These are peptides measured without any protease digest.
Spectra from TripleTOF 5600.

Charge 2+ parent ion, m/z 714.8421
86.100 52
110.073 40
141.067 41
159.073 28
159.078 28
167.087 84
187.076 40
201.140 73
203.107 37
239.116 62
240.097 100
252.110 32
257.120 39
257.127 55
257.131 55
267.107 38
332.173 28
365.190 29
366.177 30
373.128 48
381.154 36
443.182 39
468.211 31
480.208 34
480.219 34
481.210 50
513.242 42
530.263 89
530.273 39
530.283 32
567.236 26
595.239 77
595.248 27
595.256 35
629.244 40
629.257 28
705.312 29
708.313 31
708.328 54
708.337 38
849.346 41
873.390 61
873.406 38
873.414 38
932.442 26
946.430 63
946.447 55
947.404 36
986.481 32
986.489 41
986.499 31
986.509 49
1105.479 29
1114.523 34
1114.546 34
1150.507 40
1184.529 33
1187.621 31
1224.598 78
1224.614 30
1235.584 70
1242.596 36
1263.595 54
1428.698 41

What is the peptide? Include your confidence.
  GEQQLDVEHNLF [very strong, 99%]

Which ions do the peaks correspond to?
immonium H 110.073
a2 159.078
b4 443.182
y4-NH3 513.242
y4 530.273
b10-NH3²⁺ 567.236
y7 873.414
y8 986.499
y9 1114.546
b10 1150.507
y10-H2O 1224.598
y10 1242.596
b11 1263.595

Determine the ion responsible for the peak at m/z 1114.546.
m/z 1114.546: y9, the last 9 residues (QLDVEHNLF), charge 1+.

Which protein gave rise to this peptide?
Endoplasmic reticulum-Golgi intermediate compartment protein 3 (ERGIC3, Q9Y282), residues 93 to 104.

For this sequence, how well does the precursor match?
Theoretical m/z 714.8413; mass error +1.1 ppm.